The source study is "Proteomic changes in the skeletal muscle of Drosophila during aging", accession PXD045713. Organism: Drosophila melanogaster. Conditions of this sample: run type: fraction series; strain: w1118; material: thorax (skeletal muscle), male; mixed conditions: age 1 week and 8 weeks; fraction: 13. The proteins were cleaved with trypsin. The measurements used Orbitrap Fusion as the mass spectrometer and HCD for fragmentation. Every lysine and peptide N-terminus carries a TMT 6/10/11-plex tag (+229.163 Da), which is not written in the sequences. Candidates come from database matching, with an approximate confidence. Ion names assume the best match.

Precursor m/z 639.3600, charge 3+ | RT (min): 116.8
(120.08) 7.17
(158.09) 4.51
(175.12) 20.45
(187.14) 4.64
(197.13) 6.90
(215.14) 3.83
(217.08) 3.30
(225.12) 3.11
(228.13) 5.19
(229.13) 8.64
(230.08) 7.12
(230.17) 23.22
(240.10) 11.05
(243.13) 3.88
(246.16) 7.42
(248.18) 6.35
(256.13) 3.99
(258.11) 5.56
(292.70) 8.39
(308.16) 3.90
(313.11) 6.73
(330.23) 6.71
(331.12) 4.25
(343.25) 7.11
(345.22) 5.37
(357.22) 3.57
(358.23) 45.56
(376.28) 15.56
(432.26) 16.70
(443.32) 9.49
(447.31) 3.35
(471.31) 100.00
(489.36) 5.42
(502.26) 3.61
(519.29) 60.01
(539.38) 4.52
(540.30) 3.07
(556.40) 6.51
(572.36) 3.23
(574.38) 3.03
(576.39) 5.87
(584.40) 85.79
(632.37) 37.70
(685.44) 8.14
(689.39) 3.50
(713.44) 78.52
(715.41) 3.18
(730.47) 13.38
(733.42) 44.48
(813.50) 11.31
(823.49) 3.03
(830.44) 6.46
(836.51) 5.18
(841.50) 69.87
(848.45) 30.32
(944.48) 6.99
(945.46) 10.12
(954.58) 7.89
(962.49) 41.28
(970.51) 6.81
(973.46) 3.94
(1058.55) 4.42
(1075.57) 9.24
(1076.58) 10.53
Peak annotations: 175.12 y1 +R, 246.16 y2 +A, 345.22 y3 +V, 432.26 y4 +S, 519.29 y5 +S, 632.37 y6 +L, 733.42 y7 +T, 848.45 y8 +D, 962.49 y9 +N, 1075.57 y10 +L, 358.23 b1 +Q, 471.31 b2 +L, 584.40 b3 +L, 713.44 b4 +E, 841.50 b5 +Q, 954.58 b6 +L, 158.09 y1-NH3, 229.13 y2-NH3, 502.26 y5-NH3, 715.41 y7-H2O, 830.44 y8-H2O, 944.48 y9-H2O, 945.46 y9-NH3, 1058.55 y10-NH3, 823.49 b5-H2O, 330.23 a1, 443.32 a2, 556.40 a3, 685.44 a4, 813.50 a5, 187.14 internal TL-CO, 197.13 internal TL-H2O, 215.14 internal TL, 217.08 internal DT, 225.12 internal LE-H2O, 228.13 internal LN, 230.08 internal ND, 240.10 internal EQ-H2O, 243.13 internal LE, 258.11 internal EQ, 313.11 internal NDT-H2O, 331.12 internal NDT, 230.17 tag ion, 1076.58 y10 M+1
Sequence: QLLEQLNDTLSSVAR - 0.99
Chemical formula: C79[13C]4H143N22[15N]O28; Theoretical neutral mass: 1915.0577 Da; Precursor error: +0.2 ppm; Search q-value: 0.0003; Taxon: Drosophila melanogaster; Stretches of unproven order: none